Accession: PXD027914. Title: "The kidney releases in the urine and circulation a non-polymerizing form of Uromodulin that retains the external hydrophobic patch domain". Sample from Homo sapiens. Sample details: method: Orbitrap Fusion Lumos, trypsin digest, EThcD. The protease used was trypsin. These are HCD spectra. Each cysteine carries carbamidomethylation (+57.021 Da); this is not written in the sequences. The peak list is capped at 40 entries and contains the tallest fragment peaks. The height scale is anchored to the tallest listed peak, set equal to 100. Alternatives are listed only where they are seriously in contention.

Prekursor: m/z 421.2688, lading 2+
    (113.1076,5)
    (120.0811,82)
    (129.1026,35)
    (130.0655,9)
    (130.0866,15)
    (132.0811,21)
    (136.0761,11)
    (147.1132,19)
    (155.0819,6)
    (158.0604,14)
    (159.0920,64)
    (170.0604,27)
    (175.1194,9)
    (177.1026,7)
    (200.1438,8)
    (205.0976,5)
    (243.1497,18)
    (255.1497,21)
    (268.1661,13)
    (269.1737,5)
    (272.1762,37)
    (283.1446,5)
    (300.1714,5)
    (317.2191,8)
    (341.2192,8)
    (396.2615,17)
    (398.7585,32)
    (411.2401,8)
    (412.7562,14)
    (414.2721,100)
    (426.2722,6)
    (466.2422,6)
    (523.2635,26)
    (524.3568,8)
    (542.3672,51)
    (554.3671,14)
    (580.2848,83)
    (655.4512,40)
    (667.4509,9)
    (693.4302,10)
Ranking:
1. WLKPGLK 99%
Precursor mass error: +1.1 ppm
Share of listed intensity explained: 49%
Bond coverage: 5 of 6
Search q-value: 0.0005
From protein: Monocyte differentiation antigen CD14 (CD14, P08571)
Species: Homo sapiens
Peptide ends: one end was not made by the enzyme
Residues the ladder does not order: G5-L6
Fragment annotation: 147.1132 -> y1, 317.2191 -> y3, 414.2721 -> y4, 542.3672 -> y5, 655.4512 -> y6, 300.1714 -> b2, 129.1026 -> y1-H2O, 130.0866 -> y1-NH3, 396.2615 -> y4-H2O, 411.2401 -> b3-NH3, 272.1762 -> a2, 412.7562 -> precursor-NH3++, 155.0819 -> internal PG, 268.1661 -> internal PGL, 159.0920 -> immonium W